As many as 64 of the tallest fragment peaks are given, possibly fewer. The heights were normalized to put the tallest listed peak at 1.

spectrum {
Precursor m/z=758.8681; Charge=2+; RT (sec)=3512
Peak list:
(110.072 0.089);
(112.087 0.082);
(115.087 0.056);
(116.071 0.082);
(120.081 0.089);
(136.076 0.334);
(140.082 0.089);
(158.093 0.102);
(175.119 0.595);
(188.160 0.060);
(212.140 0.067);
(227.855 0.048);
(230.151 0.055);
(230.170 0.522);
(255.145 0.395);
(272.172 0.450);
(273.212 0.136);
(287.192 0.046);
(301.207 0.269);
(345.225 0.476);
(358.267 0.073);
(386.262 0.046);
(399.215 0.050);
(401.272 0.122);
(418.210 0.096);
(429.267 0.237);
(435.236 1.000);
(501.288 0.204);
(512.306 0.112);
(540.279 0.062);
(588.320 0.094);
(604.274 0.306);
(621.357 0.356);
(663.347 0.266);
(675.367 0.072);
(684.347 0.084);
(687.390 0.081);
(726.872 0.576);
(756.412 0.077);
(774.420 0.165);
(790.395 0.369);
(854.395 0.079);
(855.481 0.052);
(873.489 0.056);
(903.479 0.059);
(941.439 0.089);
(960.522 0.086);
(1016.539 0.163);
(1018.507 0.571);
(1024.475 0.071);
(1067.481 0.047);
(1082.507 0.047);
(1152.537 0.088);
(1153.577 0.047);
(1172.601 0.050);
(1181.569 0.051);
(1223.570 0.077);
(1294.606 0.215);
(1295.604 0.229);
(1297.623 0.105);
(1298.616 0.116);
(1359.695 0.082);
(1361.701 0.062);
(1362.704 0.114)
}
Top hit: (+229.16)-AQM(+15.99)YDLDYPR
Estimated confidence: 0.99
PTMs: a TMT 6/10/11-plex tag on the N-terminus and oxidation on M3; Calculated monoisotopic mass: 1515.7231 Da; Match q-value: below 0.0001; Observed mass: 1515.722 Da; Stretches of unproven order: Y4-D5, L6-D7
Explained peaks: 112.087 -> imm. R-NH3, 136.076 -> imm. Y, 158.093 -> y1-NH3, 175.119 -> y1, 230.170 -> intact tag, 255.145 -> y2-NH3, 272.172 -> y2, 273.212 -> a1, 301.207 -> b1, 401.272 -> a2, 418.210 -> y3-NH3, 429.267 -> b2, 435.236 -> y3, 512.306 -> b3-CH4SO, 663.347 -> y5, 675.367 -> b4-CH4SO, 726.872 -> precursor-CH4SO++, 790.395 -> b5-CH4SO, 854.395 -> b5, 903.479 -> b6-CH4SO, 941.439 -> y7, 1018.507 -> b7-CH4SO, 1024.475 -> y8-CH4SO, 1082.507 -> b7, 1152.537 -> y9-CH4SO, 1181.569 -> b8-CH4SO

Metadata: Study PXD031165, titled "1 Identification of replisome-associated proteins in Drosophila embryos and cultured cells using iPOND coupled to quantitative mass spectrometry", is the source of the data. Biological source: Drosophila melanogaster. Conditions of this sample: extract: iPOND streptavidin pull-down of EdU-labelled nascent chromatin; multiplexed conditions: EdU pulse and thymidine chase replicates. Digestion was done with trypsin. Fragmentation technique: HCD.